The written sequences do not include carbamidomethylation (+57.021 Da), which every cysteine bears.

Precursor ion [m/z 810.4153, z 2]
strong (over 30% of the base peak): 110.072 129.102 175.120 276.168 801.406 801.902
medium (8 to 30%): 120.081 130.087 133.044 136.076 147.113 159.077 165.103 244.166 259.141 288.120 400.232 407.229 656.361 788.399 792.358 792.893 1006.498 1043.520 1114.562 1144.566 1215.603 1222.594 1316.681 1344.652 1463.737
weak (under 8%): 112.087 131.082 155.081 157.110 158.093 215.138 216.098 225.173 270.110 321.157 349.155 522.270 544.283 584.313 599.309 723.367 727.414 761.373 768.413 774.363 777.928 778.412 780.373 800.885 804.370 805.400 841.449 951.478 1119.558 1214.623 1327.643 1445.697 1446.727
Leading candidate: RLQSEINMAATETR
Confidence: firm, 99%
Formula: C65H114N22O24S; Calculated monoisotopic mass: 1618.8097 Da; Explained intensity: 48%; Cleavages seen: 10 of 13; Taxon: Homo sapiens
Peak identities: 112.087 -> immonium R-NH3; 157.110 -> y1-H2O; 158.093 -> y1-NH3; 175.120 -> y1; 216.098 -> int(QS); 259.141 -> y2-NH3; 276.168 -> y2; 522.270 -> b9++; 599.309 -> b11-H2O++; 723.367 -> b13++; 727.414 -> b6; 761.373 -> y7-H2O; 801.406 -> precursor-H2O++; 801.902 -> precursor-NH3++; 841.449 -> b7; 1006.498 -> y9; 1043.520 -> b9; 1114.562 -> b10; 1215.603 -> b11; 1222.594 -> y11; 1327.643 -> b12-NH3; 1344.652 -> b12; 1445.697 -> b13; 1463.737 -> y13

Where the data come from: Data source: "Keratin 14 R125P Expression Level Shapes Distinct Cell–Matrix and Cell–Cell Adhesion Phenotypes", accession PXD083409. The analysed material came from Homo sapiens. Conditions of this sample: material: integrin adhesion complexes from keratinocytes; time: 72 h culture; extract: DTBP-crosslinked integrin adhesion complex isolation, in-gel trypsin digestion. The proteins were cleaved with trypsin. The instrument was Q Exactive HF.